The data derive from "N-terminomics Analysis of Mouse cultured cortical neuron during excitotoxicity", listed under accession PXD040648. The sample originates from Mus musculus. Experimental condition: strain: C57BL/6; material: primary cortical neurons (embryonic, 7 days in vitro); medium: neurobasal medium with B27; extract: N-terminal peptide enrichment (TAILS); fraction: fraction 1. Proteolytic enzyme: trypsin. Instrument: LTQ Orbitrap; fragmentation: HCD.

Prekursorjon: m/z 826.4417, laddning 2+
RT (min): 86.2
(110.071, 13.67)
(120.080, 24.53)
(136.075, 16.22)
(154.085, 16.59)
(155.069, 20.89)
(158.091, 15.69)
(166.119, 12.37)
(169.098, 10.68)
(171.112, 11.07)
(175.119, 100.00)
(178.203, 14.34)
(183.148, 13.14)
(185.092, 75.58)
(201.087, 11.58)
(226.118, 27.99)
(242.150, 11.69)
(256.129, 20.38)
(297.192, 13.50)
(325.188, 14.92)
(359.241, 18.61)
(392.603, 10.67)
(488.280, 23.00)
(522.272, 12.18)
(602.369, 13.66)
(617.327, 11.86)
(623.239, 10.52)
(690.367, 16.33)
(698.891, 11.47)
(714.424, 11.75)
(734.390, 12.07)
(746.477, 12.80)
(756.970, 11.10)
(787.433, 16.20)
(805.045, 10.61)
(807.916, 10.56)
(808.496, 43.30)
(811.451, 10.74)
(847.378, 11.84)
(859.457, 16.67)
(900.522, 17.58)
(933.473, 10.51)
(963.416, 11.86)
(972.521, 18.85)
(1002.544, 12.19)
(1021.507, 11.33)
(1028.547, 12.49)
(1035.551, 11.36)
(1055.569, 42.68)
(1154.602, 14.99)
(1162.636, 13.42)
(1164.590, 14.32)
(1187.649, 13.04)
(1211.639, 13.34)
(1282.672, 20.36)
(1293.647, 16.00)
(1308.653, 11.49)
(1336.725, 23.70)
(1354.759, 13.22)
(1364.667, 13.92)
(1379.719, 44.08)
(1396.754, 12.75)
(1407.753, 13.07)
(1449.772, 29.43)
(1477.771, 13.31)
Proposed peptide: (ac)-AAAPAGVGRLEEEALR
Posterior probability: 99%
Modified residues: acetylation on the N-terminus
Chemical formula: C70H118N22O24
Monoisotopic mass: 1650.8689 Da
Intensity explained: 54%
Bond coverage: 8 of 15
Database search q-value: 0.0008
Protein: Coiled-coil domain-containing protein 12 (Ccdc12, Q8R344)
Residues: 2-17
Fragment ions: 175.12: y1, 185.09: b2, 1379.72: y13-NH3, 1055.57: y9-NH3, 1449.77: y14-H2O, 226.12: internal PAG, 488.28: y4, 256.13: b3, 1282.67: y12-NH3, 359.24: y3, 859.46: y7, 690.37: y13-NH3++, 1293.65: b13, 158.09: y1-NH3, 1154.60: y10-NH3, 325.19: internal PAGV, 1164.59: b12, 1364.67: b14, 1211.64: y11-NH3, 1477.77: b15, 1396.75: y13, 734.39: y14++, 617.33: y5, 201.09: internal EA, 698.89: y13++, 1035.55: b11, 169.10: internal AP